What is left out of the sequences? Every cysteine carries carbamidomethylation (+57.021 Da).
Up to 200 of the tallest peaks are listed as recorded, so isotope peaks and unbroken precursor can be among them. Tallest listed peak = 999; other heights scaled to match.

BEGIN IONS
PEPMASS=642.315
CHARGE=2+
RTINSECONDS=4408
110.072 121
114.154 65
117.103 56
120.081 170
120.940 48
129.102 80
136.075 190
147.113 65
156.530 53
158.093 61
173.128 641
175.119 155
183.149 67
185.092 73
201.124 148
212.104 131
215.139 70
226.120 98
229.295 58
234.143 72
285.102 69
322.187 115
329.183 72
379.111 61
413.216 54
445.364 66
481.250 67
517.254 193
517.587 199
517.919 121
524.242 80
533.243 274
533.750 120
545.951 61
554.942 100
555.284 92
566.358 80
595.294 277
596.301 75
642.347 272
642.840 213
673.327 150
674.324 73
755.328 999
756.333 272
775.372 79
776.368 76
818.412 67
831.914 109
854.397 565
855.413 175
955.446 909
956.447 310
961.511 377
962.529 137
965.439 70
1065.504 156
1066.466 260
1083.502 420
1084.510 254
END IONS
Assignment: SLQTVCSWFR
Posterior probability: 0.99
Mods: only the fixed ones; Formula: C57H86N16O16S; Theoretical neutral mass: 1282.6128 Da; Backbone bonds with an ion: 7 of 9; Taxon: Rattus norvegicus
Assignments: 175.119: y1 +R, 322.187: y2 +F, 595.294: y4 +SW, 755.328: y5 +C, 854.397: y6 +V, 955.446: y7 +T, 1083.502: y8 +Q, 201.124: b2 +SL, 329.183: b3 +Q, 158.093: y1-NH3, 173.128: a2, 120.081: imm. F, 596.301: y4 isotope, 756.333: y5 isotope, 956.447: y7 isotope, 1084.510: y8 isotope

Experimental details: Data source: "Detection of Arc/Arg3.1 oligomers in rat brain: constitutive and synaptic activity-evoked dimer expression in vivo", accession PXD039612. Taxonomy: Rattus norvegicus. The study asks whether Arc/Arg3.1 forms oligomers in mammalian brain, using in situ crosslinking, Arc immunoprecipitation and SDS-PAGE. Gel bands matching Arc monomer, dimer or oligomer sizes were excised and analysed by LC-MS/MS to confirm Arc in them. Dentate gyrus tissue after LTP induction in rats was compared with contralateral control tissue by immunoblotting. For digestion, trypsin was used. Spectra were recorded on Orbitrap Exploris 480 using HCD fragmentation.